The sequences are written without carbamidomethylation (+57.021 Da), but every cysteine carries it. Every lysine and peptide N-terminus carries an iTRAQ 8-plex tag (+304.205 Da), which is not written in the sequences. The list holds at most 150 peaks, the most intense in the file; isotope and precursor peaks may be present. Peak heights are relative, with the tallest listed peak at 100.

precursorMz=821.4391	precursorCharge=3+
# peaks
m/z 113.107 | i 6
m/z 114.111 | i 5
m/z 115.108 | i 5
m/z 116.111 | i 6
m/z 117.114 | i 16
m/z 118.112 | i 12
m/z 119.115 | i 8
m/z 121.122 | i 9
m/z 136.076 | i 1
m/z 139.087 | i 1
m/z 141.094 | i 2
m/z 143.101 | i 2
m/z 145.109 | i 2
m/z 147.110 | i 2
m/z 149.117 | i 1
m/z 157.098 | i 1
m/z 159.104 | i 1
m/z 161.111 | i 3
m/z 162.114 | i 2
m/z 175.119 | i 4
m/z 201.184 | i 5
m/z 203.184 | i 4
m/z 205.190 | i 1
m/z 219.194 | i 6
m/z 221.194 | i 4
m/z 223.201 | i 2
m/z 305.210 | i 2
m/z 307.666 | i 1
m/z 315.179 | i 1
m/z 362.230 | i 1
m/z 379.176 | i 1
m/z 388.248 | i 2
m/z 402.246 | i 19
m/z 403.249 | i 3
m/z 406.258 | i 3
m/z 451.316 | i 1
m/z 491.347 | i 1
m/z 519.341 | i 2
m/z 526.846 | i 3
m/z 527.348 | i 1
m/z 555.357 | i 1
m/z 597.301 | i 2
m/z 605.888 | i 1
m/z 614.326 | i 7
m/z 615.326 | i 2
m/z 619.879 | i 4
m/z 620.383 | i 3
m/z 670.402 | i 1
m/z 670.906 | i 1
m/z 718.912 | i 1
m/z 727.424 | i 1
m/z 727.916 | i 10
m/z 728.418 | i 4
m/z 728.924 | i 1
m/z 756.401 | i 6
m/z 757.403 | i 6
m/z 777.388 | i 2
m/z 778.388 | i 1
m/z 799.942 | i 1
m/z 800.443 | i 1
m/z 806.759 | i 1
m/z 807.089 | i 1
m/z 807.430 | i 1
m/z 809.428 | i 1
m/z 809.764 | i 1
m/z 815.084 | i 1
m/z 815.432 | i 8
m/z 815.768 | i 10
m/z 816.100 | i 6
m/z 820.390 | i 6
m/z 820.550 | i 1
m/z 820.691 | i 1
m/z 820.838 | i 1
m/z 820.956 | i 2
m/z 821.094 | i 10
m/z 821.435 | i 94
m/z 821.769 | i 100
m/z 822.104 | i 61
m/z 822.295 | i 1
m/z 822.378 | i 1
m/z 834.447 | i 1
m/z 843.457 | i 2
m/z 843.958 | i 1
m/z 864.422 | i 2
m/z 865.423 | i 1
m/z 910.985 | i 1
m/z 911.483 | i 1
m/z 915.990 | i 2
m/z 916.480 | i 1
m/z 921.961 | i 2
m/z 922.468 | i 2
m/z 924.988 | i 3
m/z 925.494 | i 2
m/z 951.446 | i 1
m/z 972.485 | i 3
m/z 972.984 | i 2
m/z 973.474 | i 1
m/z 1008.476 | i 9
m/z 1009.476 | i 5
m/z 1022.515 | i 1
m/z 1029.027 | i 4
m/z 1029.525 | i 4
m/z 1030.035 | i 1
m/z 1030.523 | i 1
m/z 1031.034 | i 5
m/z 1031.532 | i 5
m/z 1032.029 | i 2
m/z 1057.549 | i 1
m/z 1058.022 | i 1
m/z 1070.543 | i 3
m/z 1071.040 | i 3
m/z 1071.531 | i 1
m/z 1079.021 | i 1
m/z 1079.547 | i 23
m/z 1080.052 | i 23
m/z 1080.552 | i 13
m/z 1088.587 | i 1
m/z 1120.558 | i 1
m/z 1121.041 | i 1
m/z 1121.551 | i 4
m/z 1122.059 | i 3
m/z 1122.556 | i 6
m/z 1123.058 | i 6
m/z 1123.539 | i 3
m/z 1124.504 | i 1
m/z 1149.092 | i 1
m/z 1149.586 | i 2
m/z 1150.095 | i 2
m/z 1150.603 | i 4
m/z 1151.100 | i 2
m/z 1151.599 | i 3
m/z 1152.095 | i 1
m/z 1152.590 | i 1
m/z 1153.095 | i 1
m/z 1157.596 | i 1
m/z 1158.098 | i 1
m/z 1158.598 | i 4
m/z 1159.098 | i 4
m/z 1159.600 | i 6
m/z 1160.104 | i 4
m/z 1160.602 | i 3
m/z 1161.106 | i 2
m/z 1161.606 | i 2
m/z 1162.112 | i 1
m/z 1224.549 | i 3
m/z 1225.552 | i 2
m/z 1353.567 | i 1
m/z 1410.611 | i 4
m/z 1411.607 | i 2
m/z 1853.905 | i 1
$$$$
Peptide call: TLTKGETDGSSYPN(deam)GGLR
Estimated confidence: 0.99
PTMs: deamidation on N14 | Chemical formula: C91[13C]14H172N28[15N]2O37 | Monoisotopic mass: 2461.2910 Da | Bond coverage: 14 of 17 | Observed mass: 2461.295 Da
Fragment annotation: reporter = 113.107, reporter = 114.111, reporter = 115.108, reporter = 116.111, reporter = 117.114, reporter = 118.112, reporter = 119.115, reporter = 121.122, imm(Y) = 136.076, y1 = 175.119, intact tag = 305.210, y6++ = 307.666, y4 = 402.246, y4 isotope = 403.249, b1 = 406.258, a2 = 491.347, b2 = 519.341, b4++ = 526.846, b4++ isotope = 527.348, b5++ = 555.357, y6-NH3 = 597.301, y6 = 614.326, y6 isotope = 615.326, b6++ = 619.879, b6++ isotope = 620.383, b7++ = 670.402, b7++ isotope = 670.906, b8-H2O++ = 718.912, b8++ = 727.916, b8++ isotope = 728.418, b8++ 2nd isotope = 728.924, y7 = 777.388, y7 isotope = 778.388, b10++ = 799.942, b10++ isotope = 800.443, precursor-H2O+++ = 815.432, precursor-H2O+++ isotope = 815.768, precursor-H2O+++ 2nd isotope = 816.100, precursor+++ = 821.435, precursor+++ isotope = 821.769, precursor+++ 2nd isotope = 822.104, b11-H2O++ = 834.447, b11++ = 843.457, b11++ isotope = 843.958, y8 = 864.422, y8 isotope = 865.423, b12-H2O++ = 915.990, b12-NH3++ = 916.480, y15++ = 921.961, y15++ isotope = 922.468, b12++ = 924.988, b12++ isotope = 925.494, y9 = 951.446, y16++ = 972.485, y16++ isotope = 972.984, y10 = 1008.476, y10 isotope = 1009.476, b14-NH3++ = 1022.515, y17++ = 1029.027, y17++ isotope = 1029.525, y17++ 2nd isotope = 1030.035, b14++ = 1031.034, b14++ isotope = 1031.532, b14++ 2nd isotope = 1032.029, b16-NH3++ = 1079.547, b16-NH3++ isotope = 1080.052, b16-NH3++ 2nd isotope = 1080.552, y12 = 1224.549, y12 isotope = 1225.552, y13 = 1353.567, y14 = 1410.611, y14 isotope = 1411.607

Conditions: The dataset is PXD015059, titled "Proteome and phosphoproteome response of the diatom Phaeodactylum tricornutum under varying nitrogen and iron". The sample originates from Phaeodactylum tricornutum. Experimental condition: material: cells. Proteins were digested with trypsin. Note that the instrument was LTQ Orbitrap Velos.